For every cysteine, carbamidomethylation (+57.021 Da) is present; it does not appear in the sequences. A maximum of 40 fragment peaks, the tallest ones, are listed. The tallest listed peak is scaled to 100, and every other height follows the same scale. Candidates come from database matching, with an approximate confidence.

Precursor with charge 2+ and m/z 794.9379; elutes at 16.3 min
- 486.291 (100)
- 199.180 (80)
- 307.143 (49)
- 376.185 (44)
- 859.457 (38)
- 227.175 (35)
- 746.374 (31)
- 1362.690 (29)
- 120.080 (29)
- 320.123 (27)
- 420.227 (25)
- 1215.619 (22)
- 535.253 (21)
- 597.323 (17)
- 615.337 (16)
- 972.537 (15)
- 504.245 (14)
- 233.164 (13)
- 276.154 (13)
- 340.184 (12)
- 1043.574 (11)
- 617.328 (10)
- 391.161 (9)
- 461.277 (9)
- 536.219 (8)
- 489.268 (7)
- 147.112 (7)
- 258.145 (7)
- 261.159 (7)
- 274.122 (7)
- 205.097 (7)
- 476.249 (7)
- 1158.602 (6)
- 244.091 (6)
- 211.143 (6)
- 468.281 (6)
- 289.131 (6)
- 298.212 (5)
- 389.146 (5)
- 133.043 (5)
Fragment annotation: y4 at 486.291, a2 at 199.180, y7 at 859.457, b2 at 227.175, y6 at 746.374, y12 at 1362.690, imm. F at 120.080, internal FGD at 320.123, y11 at 1215.619, y5-H2O at 597.323, y5 at 615.337, y8 at 972.537, internal IF-CO at 233.164, y2 at 276.154, internal EPL at 340.184, y9 at 1043.574, b6 at 617.328, internal FGDA at 391.161, y1 at 147.112, y2-H2O at 258.145, internal IF at 261.159, internal FG at 205.097, y10 at 1158.602, internal GDA at 244.091, internal PL at 211.143, y4-H2O at 468.281, internal ALL at 298.212
Matches:
* LIFGDALLMEPLEK, probability 99%
Monoisotopic mass: 1587.8582 Da | Explained intensity: 73% | Cleavages seen: 11 of 13 | Neutral mass: 1587.861 Da | Residues the ladder does not order: P11-L12

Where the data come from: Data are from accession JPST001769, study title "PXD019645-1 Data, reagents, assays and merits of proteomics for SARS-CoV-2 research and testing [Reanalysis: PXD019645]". The peptides come from proteins digested with trypsin. The mass spectrometer was Orbitrap Fusion Lumos.